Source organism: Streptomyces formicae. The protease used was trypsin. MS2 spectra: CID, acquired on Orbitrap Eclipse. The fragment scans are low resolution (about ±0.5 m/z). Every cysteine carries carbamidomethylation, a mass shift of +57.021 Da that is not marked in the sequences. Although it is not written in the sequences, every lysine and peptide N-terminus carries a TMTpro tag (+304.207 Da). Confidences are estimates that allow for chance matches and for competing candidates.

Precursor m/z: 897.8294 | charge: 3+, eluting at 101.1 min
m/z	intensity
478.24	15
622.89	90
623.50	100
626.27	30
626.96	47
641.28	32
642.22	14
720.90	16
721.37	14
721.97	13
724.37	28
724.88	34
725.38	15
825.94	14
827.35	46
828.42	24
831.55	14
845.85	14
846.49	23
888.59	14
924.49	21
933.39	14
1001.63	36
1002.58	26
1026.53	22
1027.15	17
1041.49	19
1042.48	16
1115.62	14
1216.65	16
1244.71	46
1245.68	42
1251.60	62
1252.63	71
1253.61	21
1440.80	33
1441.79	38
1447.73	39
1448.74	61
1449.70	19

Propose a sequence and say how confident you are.
ILTQAGINEPVPLTLWYTSDR
How sure: almost certain, 99%

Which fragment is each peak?
622.89 (b9²⁺), 1251.60 (y10), 1244.71 (b9), 827.35 (y6), 1245.68 (b9 iso1), 1447.73 (y12), 1001.63 (b7), 724.88 (y12²⁺), 1440.80 (b11), 641.28 (y5), 626.27 (y10²⁺), 1002.58 (b7 iso1), 828.42 (y6 iso1), 1026.53 (b16²⁺), 1041.49 (y8), 1042.48 (y8 iso1), 720.90 (b11²⁺), 478.24 (y4), 888.59 (b6), 642.22 (y5 iso1), 933.39 (b15²⁺), 845.85 (y14²⁺), 831.55 (b5), 1115.62 (b8), 825.94 (b13²⁺)

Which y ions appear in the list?
y4, y5, y6, y8, y10, y12 and y14.

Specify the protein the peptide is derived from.
Putative solute binding transport lipoprotein (KY5_1078c, A0A291Q3M4), residues 363 to 383.